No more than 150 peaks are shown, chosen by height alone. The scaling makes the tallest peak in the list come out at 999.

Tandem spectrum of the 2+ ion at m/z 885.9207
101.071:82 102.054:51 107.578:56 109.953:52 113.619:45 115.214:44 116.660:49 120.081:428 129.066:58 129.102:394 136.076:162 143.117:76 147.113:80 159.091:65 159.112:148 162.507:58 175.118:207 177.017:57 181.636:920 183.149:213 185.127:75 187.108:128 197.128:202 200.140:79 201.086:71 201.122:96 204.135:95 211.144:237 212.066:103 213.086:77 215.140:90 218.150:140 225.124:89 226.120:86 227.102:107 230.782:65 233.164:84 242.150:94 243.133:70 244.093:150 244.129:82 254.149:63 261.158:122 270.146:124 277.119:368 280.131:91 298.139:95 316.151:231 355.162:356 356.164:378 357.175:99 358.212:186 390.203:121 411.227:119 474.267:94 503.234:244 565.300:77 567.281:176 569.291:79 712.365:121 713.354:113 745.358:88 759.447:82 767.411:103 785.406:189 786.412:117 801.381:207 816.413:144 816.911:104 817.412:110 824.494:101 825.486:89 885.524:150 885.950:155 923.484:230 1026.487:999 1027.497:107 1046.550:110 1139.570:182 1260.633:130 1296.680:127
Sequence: C[Pyro-carbamidomethyl]VIFEIPGAPDDEAVR (40%)
Observed mass: 1769.827 Da
Ion assignments: 1026.487 -> y10 | 120.081 -> F immonium | 356.164 -> b3 | 503.234 -> b4 | 801.381 -> y7 | 175.118 -> y1 | 1139.570 -> y11 | 390.203 -> int. IFE | 1027.497 -> y10 M+1 | 474.267 -> y4 | 745.358 -> b6 | 226.120 -> int. PGA | 102.054 -> E immonium

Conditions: Material from Mus musculus was analysed. Sample details: material: keratinocytes; genotype: Cre-inducible TurboID-MAP3K1 transgenic. The peptides result from digestion with trypsin. Fragmentation was carried out by HCD, with Orbitrap Eclipse as the instrument.